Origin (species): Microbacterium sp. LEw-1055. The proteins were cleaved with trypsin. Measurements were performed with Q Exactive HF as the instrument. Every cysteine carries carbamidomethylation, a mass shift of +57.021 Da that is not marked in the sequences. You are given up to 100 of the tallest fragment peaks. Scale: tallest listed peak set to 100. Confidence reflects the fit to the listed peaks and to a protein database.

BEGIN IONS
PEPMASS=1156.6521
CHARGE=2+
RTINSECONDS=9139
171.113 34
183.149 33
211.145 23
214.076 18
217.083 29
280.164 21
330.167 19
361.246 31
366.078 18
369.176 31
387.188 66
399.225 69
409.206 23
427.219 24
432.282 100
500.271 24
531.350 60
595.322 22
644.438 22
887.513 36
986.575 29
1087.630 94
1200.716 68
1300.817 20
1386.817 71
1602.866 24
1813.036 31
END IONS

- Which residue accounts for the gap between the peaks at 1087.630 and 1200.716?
  They sit 113.086 apart, and that matches leucine or isoleucine (L/I) (residue mass 113.084).

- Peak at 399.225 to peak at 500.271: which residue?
  Gap 101.046: threonine (T), residue mass 101.048.

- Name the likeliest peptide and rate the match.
  LGLDTPLSESVLTVQDIVATIK (confidence 99%)

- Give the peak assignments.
  171.113 → b(2)
183.149 → PL-28 internal
211.145 → PL internal
217.083 → DT internal
330.167 → LDT internal
361.246 → y(3)
387.188 → GLDT internal
399.225 → b(4)
427.219 → LDTP internal
432.282 → y(4)
500.271 → b(5)
531.350 → y(5)
644.438 → y(6)
887.513 → y(8)
986.575 → y(9)
1087.630 → y(10)
1200.716 → y(11)
1386.817 → y(13)
1602.866 → y(15)
1813.036 → y(17)

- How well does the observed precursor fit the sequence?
  The error is +0.4 ppm relative to the theoretical m/z of 1156.6516.

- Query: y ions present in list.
  y3, y4, y5, y6, y8, y9, y10, y11, y13, y15 and y17.